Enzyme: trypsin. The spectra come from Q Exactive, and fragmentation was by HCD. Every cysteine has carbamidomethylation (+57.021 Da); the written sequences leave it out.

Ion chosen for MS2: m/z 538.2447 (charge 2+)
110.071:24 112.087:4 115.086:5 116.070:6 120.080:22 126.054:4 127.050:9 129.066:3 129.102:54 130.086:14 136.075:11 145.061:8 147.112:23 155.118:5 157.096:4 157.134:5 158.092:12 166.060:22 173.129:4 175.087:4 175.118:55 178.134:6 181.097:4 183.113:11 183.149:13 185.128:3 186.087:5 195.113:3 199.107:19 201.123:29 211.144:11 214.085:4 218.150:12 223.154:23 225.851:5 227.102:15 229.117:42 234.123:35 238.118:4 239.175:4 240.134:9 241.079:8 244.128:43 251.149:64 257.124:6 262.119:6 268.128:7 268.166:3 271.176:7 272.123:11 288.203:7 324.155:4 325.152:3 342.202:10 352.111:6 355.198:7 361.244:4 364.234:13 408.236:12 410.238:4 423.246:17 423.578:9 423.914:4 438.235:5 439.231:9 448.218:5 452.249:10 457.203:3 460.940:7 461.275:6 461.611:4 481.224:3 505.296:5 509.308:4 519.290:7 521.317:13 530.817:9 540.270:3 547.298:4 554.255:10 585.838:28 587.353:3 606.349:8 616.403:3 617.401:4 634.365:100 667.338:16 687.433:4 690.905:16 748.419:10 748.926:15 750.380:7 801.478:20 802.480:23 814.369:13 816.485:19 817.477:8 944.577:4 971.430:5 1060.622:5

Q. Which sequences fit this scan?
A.
1) NFM[Oxidation]IDTYR, confident, 99%

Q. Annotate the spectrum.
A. y1 +R (175.118), y3 +TY (439.231), y4 +D (554.255), y5 +I (667.338), y6 +M[Oxidation] (814.369), y7 2+ +F (481.224), b2 +NF (262.119), y1-NH3 (158.092), y6-CH4SO (750.380), a2 (234.123), imm R-NH3 (112.087), imm F (120.080), imm Y (136.075)
Looks chimeric with: LDLPPEKPLTSSLAK (3+), giving y1 (147.112), y2 (218.150), b2 (229.117), b3 (342.202), y5 (505.296), y8 (816.485), y9 (944.577)